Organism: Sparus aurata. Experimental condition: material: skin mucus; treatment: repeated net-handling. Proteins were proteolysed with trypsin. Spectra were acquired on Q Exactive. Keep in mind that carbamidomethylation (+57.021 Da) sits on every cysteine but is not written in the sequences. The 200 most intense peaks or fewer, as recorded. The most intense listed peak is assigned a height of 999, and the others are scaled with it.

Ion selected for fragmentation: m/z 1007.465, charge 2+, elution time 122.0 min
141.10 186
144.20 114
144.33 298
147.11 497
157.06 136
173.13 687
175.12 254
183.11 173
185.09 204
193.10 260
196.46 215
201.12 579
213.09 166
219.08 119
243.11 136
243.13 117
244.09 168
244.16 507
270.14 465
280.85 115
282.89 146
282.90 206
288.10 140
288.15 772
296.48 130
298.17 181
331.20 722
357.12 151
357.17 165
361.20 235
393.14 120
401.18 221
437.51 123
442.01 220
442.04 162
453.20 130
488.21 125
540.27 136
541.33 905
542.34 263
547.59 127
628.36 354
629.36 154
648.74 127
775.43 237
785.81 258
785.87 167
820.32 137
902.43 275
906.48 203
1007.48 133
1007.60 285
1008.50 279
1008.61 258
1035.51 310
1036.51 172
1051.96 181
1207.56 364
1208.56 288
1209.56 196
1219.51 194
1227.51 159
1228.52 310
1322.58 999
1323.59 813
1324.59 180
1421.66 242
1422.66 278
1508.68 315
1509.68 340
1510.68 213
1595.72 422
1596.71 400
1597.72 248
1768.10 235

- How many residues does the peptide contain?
  Its length is 19 residues.

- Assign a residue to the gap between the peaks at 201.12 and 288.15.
  The distance between the peaks is 87.03, which fits the residue mass of serine (S), 87.03.

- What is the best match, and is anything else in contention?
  {"SLSMSSVDGDEMFSPISPK": "confident, 99%"}

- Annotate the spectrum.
  y(1)+ (147.11) | a(2)+ (173.13) | b(2)-H2O+ (183.11) | int. SP (185.09) | b(2)+ (201.12) | int. SM (219.08) | y(2)+ (244.16) | b(3)-H2O+ (270.14) | b(3)+ (288.15) | int. SPI (298.17) | y(3)+ (331.20) | int. SMSS (393.14) | b(4)-H2O+ (401.18) | b(5)-H2O+ (488.21) | y(5)+ (541.33) | y(5)+ M+1 (542.34) | y(6)+ (628.36) | y(6)+ M+1 (629.36) | y(7)+ (775.43) | y(8)+ (906.48) | y(9)+ (1035.51) | y(9)+ M+1 (1036.51) | y(11)+ (1207.56) | y(11)+ M+1 (1208.56) | y(11)+ M+2 (1209.56) | y(12)+ (1322.58) | y(12)+ M+1 (1323.59) | y(12)+ M+2 (1324.59) | y(13)+ (1421.66) | y(13)+ M+1 (1422.66) | y(14)+ (1508.68) | y(14)+ M+1 (1509.68) | y(14)+ M+2 (1510.68) | y(15)+ (1595.72)